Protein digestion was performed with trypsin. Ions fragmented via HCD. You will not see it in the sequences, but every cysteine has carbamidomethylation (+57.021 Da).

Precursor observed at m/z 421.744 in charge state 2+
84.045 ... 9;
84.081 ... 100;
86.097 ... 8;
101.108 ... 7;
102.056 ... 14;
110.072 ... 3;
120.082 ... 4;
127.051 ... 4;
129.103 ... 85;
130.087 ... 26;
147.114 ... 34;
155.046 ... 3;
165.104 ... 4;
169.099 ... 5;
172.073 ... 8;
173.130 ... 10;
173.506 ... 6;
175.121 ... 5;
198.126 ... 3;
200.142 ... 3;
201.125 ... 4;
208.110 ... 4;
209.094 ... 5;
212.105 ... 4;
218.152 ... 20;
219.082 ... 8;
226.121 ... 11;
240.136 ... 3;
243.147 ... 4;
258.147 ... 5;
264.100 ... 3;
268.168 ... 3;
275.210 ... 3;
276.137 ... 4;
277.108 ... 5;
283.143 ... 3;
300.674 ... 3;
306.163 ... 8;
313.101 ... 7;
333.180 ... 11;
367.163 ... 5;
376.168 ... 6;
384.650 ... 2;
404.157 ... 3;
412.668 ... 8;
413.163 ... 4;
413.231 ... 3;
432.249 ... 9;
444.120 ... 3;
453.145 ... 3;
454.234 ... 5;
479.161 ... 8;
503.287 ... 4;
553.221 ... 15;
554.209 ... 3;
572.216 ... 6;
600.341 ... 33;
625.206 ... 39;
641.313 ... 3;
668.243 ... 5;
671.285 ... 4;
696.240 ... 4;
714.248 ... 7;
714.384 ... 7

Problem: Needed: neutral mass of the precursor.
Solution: 841.473 Da, where the mass equals 2 times (m/z − 1.00728).

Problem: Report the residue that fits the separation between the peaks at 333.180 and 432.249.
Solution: The gap equals 99.069 and corresponds to valine (V), which has a residue mass of 99.068.

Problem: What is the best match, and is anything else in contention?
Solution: KNPAVGEK 0.99

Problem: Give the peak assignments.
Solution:
147.114,y1
333.180,y3
432.249,y4
503.287,y5
600.341,y6
300.674,y6(2+)
714.384,y7
243.147,b2
129.103,y1-H2O
130.087,y1-NH3
258.147,y2-H2O
226.121,b2-NH3
101.108,a1
413.231,prec-NH3(2+)
268.168,int. PAV
283.143,int. NPA
454.234,int. PAVGE
84.045,Imm-E-H2O
84.081,Imm-K-NH3
102.056,Imm-E